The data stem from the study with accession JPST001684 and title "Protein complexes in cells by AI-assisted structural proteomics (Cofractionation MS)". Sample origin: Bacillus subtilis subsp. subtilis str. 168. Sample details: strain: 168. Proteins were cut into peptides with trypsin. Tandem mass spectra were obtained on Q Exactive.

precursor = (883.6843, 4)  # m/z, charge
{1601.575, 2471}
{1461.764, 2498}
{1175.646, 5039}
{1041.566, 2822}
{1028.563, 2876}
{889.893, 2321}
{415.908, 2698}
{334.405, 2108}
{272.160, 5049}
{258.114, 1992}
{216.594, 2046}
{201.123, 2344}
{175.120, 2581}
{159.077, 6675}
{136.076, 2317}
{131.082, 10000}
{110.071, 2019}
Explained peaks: none
What it could be: no peptide assigned